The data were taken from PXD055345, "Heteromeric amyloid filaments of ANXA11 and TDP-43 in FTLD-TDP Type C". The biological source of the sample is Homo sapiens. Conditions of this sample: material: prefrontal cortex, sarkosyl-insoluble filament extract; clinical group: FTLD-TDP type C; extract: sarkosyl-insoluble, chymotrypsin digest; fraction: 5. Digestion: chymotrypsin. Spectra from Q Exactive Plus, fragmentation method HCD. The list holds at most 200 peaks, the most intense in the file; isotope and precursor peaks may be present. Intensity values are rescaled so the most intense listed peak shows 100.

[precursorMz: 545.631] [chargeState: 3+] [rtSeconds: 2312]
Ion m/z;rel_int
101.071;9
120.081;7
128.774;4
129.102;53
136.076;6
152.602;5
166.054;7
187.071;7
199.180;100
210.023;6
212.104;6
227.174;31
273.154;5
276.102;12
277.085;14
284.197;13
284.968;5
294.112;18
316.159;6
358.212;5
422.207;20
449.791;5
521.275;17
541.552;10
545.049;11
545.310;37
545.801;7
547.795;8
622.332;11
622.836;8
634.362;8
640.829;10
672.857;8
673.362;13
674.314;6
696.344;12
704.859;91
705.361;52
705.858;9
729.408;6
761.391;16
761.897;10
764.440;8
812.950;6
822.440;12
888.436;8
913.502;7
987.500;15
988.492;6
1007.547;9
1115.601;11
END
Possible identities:
1) LLGAGESGKSTIVKQM(+15.99): 99%
Modified residues: oxidation on M16 | Theoretical neutral mass: 1633.8709 Da | Intensity explained: 66% | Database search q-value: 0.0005 | Peptide ends: one end was not made by the enzyme | Stretches of unproven order: G5-E6, G8-K9, S10-T11
Assignments: 101.07 = immonium Q; 166.05 = y1; 187.07 = internal GE; 199.18 = a2; 227.17 = b2; 273.15 = internal SGK; 276.10 = y2-H2O; 277.09 = y2-NH3; 284.20 = b3; 294.11 = y2; 422.21 = y3; 521.28 = y4; 547.80 = y10++; 634.36 = y5; 640.83 = y12++; 672.86 = y14-CH4SO++; 673.36 = y14-CH4SO++ M+1; 696.34 = y14-NH3++; 704.86 = y14++; 705.36 = y14++ M+1; 705.86 = y14++ M+2; 761.39 = y15++; 761.90 = y15++ M+1; 822.44 = y7; 1007.55 = y9